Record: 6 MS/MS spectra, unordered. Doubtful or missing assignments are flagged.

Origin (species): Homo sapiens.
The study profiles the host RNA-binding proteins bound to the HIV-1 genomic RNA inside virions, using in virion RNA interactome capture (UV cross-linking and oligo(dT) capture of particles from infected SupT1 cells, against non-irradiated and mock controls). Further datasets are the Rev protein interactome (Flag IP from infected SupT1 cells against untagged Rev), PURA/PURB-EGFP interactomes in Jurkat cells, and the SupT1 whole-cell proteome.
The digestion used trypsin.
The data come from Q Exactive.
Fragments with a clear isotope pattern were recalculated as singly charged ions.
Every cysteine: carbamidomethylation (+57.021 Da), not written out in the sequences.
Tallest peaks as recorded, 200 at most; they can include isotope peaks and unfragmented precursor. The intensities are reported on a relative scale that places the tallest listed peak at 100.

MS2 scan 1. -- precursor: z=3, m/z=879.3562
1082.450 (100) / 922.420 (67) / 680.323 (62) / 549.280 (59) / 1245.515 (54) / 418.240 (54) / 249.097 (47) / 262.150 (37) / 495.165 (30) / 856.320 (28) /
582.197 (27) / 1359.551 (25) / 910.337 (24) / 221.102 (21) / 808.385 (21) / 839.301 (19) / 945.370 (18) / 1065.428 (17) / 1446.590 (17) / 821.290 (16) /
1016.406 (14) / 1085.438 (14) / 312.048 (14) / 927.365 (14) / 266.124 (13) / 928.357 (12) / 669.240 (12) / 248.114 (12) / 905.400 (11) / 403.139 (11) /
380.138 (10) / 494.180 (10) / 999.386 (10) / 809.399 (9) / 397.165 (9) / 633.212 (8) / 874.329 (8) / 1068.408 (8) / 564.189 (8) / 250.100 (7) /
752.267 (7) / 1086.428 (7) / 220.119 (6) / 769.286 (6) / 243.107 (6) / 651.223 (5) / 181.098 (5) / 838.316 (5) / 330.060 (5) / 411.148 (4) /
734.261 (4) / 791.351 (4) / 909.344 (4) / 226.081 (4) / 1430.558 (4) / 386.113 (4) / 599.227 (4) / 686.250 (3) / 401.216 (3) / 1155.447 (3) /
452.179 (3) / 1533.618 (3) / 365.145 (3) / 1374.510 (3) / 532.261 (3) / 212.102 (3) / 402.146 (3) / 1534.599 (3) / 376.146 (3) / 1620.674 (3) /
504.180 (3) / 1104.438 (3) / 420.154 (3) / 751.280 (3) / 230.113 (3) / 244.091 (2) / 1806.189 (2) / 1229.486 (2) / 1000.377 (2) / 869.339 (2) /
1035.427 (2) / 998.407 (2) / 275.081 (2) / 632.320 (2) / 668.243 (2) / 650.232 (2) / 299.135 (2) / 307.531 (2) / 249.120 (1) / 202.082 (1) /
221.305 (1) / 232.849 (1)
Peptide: QHMDSSTSAASSSNYCNQMMK(+27.99)SR
Confidence: 90%
Other contenders: none close
Modifications: formylation on K21
Chemical formula: C101H162N34O41S4
Precursor mass error: -2.0 ppm
Bond coverage: 18 of 22
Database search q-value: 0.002
Protein: Ribonuclease pancreatic (RNASE1, P61823)
Fragment matches: 202.082 internal-SN; 212.102 internal-SAA-H2O; 230.113 internal-SAA; 243.107 internal-NQ; 248.114 b2-H2O; 249.097 b2-NH3; 249.120 b2-H2O isotope; 250.100 b2-NH3 isotope; 262.150 y2; 266.124 b2; 275.081 internal-CN; 365.145 internal-SNY; 376.146 internal-SSSN; 380.138 b3-NH3; 397.165 b3; 401.216 y3-NH3; 403.139 internal-CNQ; 418.240 y3; 452.179 internal-SSNY; 494.180 b4-H2O; 495.165 b4-NH3; 549.280 y4; 582.197 b5-NH3; 599.227 b5; 668.243 b6-H2O; 680.323 y5; 686.250 b6; 769.286 b7-H2O; 791.351 y6-NH3; 808.385 y6; 856.320 b8-H2O; 874.329 b8; 905.400 y7-NH3; 922.420 y7; 927.365 b9-H2O; 945.370 b9; 998.407 b10-H2O; 999.386 b10-NH3; 1016.406 b10; 1065.428 y8-NH3; 1082.450 y8; 1085.438 b11-H2O; 1245.515 y9; 1359.551 y10; 1374.510 b14-NH3; 1446.590 y11; 1533.618 y12

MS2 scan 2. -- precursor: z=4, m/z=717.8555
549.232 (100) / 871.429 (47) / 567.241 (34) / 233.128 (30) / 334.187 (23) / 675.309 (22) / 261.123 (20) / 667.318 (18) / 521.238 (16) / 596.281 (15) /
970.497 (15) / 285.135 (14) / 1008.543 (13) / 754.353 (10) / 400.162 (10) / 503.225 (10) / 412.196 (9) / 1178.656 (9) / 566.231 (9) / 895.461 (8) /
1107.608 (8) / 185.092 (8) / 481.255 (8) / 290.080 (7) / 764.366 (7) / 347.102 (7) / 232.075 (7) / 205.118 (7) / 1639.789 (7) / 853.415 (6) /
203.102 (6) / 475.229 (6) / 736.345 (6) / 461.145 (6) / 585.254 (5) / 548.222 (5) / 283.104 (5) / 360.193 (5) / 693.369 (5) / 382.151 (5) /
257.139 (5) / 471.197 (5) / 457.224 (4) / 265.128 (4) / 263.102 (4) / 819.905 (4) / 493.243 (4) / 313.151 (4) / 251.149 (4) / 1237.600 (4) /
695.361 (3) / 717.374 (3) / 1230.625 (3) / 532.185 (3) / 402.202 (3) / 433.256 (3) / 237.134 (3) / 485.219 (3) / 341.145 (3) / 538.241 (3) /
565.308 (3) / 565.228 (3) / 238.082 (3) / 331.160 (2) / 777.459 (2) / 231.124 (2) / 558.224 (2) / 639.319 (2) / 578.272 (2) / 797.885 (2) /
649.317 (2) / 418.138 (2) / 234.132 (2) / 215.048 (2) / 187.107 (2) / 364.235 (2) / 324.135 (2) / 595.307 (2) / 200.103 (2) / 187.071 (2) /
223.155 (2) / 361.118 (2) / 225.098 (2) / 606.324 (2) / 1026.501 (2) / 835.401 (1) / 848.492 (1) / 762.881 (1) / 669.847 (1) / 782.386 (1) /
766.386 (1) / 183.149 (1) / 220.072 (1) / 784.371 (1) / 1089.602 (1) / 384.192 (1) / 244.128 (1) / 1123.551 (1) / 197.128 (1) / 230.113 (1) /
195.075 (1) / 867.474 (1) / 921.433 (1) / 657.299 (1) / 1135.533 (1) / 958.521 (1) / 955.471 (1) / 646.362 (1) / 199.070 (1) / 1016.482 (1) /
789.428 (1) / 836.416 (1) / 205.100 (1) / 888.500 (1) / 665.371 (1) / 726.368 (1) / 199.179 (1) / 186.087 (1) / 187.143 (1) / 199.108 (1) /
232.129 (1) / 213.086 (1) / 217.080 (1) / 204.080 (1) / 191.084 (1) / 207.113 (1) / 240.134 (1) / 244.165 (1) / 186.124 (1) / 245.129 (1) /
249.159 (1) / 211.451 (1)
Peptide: TTQAN(+0.98)KHIIVACEGNPYVPVHFDASV
Confidence: 90%
Other contenders: none close
Modifications: deamidation on N5
Chemical formula: C127H194N34O40S
Precursor mass error: +0.6 ppm
Bond coverage: 16 of 25
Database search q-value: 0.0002
Protein: Ribonuclease pancreatic (RNASE1, P61823)
Fragment matches: 185.092 b2-H2O; 187.107 y2-H2O; 203.102 b2; 205.118 y2; 313.151 b3-H2O; 331.160 b3; 334.187 internal-PVH; 347.102 internal-CEG; 360.193 internal-PYV; 361.118 internal-ACE; 364.235 internal-HII; 384.192 b4-H2O; 400.162 internal-HFD; 402.202 b4; 418.138 internal-ACEG; 433.256 internal-VPVH; 461.145 internal-CEGN; 471.197 internal-HFDA; 481.255 internal-PVHF; 538.241 y5; 596.281 internal-PVHFD; 657.299 y6-H2O; 667.318 internal-PVHFDA; 669.847 b12++; 675.309 y6; 693.369 internal-PYVPVH; 754.353 b14-NH3++; 762.881 b14++; 764.366 b7-H2O; 782.386 b7; 819.905 b15++; 853.415 y8-H2O; 871.429 y8; 895.461 b8; 970.497 y9; 1008.543 b9; 1089.602 b10-H2O; 1107.608 b10; 1178.656 b11; 1230.625 y11

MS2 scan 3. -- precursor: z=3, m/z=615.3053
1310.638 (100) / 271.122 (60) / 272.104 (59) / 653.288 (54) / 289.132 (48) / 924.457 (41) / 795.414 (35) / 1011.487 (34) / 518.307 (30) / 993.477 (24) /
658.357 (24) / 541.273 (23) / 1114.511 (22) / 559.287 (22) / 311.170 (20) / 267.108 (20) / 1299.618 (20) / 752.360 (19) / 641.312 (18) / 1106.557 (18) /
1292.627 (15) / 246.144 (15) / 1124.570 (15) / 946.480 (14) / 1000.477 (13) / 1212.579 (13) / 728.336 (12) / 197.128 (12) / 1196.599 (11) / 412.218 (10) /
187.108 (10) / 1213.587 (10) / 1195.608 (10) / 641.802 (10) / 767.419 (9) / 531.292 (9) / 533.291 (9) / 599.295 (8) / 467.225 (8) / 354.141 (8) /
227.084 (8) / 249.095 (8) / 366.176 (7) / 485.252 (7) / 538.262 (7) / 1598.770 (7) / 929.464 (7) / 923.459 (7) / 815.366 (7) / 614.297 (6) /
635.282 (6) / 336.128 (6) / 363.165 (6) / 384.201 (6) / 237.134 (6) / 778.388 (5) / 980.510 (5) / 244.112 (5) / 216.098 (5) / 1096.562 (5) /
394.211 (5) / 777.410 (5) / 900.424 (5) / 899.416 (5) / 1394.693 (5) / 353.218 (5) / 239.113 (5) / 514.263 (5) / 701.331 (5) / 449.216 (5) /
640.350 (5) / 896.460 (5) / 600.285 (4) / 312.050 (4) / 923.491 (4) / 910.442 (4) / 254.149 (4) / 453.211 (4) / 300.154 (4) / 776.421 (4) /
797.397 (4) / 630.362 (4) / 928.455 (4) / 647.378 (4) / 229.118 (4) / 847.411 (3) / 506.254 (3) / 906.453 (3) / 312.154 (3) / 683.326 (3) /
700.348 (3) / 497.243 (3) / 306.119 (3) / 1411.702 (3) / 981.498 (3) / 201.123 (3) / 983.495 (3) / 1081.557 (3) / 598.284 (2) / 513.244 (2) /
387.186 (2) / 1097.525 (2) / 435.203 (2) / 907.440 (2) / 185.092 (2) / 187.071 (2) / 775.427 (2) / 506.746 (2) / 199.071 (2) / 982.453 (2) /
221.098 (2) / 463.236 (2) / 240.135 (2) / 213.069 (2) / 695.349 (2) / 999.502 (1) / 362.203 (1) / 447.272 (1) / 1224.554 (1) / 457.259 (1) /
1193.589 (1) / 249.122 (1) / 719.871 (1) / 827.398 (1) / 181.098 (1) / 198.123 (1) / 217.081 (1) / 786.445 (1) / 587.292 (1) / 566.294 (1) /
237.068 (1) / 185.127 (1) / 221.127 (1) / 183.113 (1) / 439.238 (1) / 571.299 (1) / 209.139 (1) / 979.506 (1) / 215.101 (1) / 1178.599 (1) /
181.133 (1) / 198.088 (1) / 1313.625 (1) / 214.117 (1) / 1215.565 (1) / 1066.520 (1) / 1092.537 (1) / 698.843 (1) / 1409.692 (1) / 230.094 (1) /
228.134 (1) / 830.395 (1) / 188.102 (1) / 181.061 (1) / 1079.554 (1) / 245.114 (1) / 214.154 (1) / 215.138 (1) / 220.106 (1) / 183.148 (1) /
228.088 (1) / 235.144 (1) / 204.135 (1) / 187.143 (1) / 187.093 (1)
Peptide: CKPVNTFVHESLADVQ
Confidence: 99%
Other contenders: none close
Modifications: only the fixed ones
Chemical formula: C80H126N22O26S
Precursor mass error: +0.3 ppm
Bond coverage: 9 of 15
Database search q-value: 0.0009
Protein: Ribonuclease pancreatic (RNASE1, P61823)
Fragment matches: 228.134 y2-H2O; 229.118 y2-NH3; 246.144 y2; 271.122 b2-H2O; 272.104 b2-NH3; 289.132 b2; 300.154 b5++; 311.170 internal-PVN; 336.128 internal-HES-H2O; 354.141 internal-HES; 363.165 internal-NTF; 366.176 internal-VHE; 384.201 internal-FVH; 387.186 internal-SLAD; 412.218 internal-PVNT; 453.211 internal-VHES; 457.259 a4; 467.225 internal-HESL; 485.252 b4; 513.244 internal-FVHE; 559.287 internal-PVNTF; 571.299 a5; 598.284 b10-NH3++; 599.295 b5; 641.802 b11-NH3++; 658.357 internal-PVNTFV; 700.348 b6; 778.388 y14++; 847.411 b7; 946.480 b8; 1066.520 b9-NH3; 1212.579 b10; 1213.587 b10 isotope; 1299.618 b11; 1394.693 b12-H2O; 1598.770 b14

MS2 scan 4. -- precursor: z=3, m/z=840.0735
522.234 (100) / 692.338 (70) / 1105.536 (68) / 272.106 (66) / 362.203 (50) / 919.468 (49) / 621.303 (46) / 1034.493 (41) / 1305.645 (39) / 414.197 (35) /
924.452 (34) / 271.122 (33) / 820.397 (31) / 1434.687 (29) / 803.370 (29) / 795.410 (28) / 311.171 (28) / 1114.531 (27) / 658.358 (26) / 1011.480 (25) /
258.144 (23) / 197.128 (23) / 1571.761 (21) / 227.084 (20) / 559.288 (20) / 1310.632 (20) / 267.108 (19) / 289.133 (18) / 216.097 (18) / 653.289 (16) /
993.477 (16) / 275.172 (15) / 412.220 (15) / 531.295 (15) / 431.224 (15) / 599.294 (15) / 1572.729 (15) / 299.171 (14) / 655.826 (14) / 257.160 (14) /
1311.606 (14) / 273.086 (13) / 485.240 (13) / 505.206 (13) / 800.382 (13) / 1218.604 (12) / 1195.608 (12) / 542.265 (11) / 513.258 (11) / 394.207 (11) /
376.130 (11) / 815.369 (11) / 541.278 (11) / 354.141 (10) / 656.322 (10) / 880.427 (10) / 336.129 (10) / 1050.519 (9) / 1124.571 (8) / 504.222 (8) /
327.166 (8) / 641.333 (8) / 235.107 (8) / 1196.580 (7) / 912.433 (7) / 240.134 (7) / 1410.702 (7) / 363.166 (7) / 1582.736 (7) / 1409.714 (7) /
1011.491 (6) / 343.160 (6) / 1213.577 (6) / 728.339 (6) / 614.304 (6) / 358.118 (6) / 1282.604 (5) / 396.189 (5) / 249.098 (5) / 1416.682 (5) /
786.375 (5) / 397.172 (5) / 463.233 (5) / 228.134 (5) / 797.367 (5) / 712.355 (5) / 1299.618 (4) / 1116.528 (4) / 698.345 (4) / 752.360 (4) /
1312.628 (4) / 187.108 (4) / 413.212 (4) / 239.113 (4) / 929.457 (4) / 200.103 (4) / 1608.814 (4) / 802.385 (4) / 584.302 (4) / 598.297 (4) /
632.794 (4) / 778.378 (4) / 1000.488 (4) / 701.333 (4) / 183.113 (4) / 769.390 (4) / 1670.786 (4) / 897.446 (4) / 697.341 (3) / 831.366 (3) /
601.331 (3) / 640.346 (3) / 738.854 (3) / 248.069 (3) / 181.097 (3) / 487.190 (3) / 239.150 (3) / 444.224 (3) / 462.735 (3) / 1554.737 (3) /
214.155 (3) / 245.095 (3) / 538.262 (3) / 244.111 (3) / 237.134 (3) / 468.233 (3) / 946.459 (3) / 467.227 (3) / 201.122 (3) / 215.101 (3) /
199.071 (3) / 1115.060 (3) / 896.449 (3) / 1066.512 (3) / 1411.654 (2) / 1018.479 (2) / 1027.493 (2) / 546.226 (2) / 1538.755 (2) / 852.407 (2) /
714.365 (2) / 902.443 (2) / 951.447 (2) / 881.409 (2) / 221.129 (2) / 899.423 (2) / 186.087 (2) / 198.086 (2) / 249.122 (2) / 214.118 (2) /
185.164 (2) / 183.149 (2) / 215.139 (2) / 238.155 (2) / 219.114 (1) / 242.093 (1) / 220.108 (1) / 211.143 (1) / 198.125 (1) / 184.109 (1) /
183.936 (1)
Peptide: CKPVN(+0.98)TFVHESLADVQAVCSQK
Confidence: 55%
Other contenders: CKPVNTFVHESLADVQAVCSQK at M+1 [5%]
Either deamidation, or the instrument picked a heavier isotope.
Fragment matches for the first candidate: 183.113 internal-SL-H2O; 187.108 internal-VN(+0.98)-CO; 197.128 internal-PV; 198.086 internal-SQ-H2O; 200.103 internal-QA; 201.122 internal-SL; 215.101 internal-VN(+0.98); 216.097 internal-SQ; 221.129 internal-TF-CO; 228.134 internal-VQ; 237.134 internal-VH; 239.113 internal-HE-CO; 248.069 internal-CS; 249.098 internal-HE-H2O; 249.122 internal-TF; 257.160 y2-H2O; 258.144 y2-NH3; 267.108 internal-HE; 271.122 b2-H2O; 272.106 b2-NH3; 275.172 y2; 289.133 b2; 299.171 internal-VQA; 336.129 internal-HES-H2O; 343.160 internal-DVQ; 354.141 internal-HES; 358.118 internal-CSQ-H2O; 362.203 y3; 376.130 internal-CSQ; 414.197 internal-ADVQ; 467.227 internal-HESL; 468.233 b4-NH3; 504.222 y4-H2O; 505.206 y4-NH3; 522.234 y4; 621.303 y5; 692.338 y6; 698.345 b12-H2O++; 701.333 b6; 786.375 y14++; 800.382 b14++; 802.385 y7-H2O; 803.370 y7-NH3; 820.397 y7; 831.366 b7-NH3; 902.443 y8-NH3; 919.468 y8; 929.457 b8-H2O; 951.447 y17-NH3++; 1034.493 y9; 1066.512 b9-H2O; 1105.536 y10; 1213.577 b10; 1218.604 y11; 1305.645 y12; 1416.682 y13-H2O; 1434.687 y13; 1554.737 y14-NH3; 1571.761 y14

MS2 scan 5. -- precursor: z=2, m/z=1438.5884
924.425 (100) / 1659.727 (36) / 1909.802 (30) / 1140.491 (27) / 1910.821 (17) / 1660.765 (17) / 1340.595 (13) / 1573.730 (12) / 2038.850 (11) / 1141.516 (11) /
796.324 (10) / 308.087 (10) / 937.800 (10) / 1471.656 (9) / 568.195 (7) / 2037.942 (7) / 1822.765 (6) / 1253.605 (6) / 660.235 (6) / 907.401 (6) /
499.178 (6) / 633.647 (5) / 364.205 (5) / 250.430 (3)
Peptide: N(+0.98)GQTNCYQSYSTMSITDCRETGSSK
Confidence: 70%
Other contenders: NGQTN(+0.98)CYQSYSTMSITDCRETGSSK [10%]
Protein: Ribonuclease pancreatic (RNASE1, P61823)
Fragment matches for the first candidate: 499.178 b5-NH3; 907.401 y8-NH3; 924.425 y8; 1140.491 y10; 1340.595 y12; 1471.656 y13; 1659.727 y15; 1822.765 y16; 1909.802 y17; 1910.821 y17 isotope

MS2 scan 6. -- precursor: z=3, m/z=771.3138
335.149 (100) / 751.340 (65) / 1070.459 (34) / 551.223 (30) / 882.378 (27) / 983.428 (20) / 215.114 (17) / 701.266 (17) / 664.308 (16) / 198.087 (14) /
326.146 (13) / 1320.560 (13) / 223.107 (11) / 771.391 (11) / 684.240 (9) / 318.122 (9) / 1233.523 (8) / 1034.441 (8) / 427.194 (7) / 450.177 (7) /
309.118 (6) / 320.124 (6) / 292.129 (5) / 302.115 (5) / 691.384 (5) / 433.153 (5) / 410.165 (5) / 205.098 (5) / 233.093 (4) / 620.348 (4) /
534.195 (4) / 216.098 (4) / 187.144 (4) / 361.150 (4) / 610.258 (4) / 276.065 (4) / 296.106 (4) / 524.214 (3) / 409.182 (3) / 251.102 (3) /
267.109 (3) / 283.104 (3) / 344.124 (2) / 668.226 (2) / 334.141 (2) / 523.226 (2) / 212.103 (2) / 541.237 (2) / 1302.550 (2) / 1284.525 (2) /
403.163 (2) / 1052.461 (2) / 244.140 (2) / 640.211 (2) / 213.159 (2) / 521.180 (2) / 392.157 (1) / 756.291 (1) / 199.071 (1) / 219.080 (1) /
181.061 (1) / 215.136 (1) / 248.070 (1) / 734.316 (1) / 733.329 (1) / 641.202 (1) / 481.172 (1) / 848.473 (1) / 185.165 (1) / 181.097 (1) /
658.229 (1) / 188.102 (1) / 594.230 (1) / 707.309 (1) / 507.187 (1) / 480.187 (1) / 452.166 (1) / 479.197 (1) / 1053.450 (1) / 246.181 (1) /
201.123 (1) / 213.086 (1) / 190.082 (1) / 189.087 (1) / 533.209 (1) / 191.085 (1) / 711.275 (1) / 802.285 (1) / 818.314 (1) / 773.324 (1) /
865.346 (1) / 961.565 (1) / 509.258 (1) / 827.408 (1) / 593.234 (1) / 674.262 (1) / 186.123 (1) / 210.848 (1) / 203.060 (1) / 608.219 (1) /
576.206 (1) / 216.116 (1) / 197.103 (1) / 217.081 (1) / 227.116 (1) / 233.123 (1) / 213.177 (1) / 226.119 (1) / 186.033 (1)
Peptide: (+26.02)-NGQTNCYQSYSTMSITDCR
Confidence: 85%
Other contenders: none close
Modifications: an acetaldehyde adduct on the N-terminus
Precursor mass error: -4.7 ppm
Bond coverage: 15 of 18
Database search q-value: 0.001
Protein: Ribonuclease pancreatic (RNASE1, P61823)
Fragment matches: 181.061 b2-NH3; 188.102 internal-TN-CO; 189.087 internal-ST; 191.085 internal-MS-CO; 198.087 b2; 201.123 internal-SI; 216.098 internal-TN; 217.081 y3-NH3++; 219.080 internal-MS; 223.107 internal-SY-CO; 233.093 internal-SY-H2O; 248.070 internal-DC-CO; 251.102 internal-SY; 267.109 y4-H2O++; 276.065 internal-DC; 292.129 internal-YQ; 309.118 b3-NH3; 318.122 y2-NH3; 326.146 b3; 335.149 y2; 409.182 b4-H2O; 410.165 b4-NH3; 427.194 b4; 433.153 y3-NH3; 450.177 y3; 523.226 b5-H2O; 524.214 b5-NH3; 533.209 y4-H2O; 534.195 y4-NH3; 541.237 b5; 551.223 y4; 664.308 y5; 684.240 b6-NH3; 701.266 b6; 733.329 y6-H2O; 734.316 y6-NH3; 751.340 y6; 865.346 y7-NH3; 882.378 y7; 983.428 y8; 1070.459 y9; 1233.523 y10; 1302.550 y11-H2O; 1320.560 y11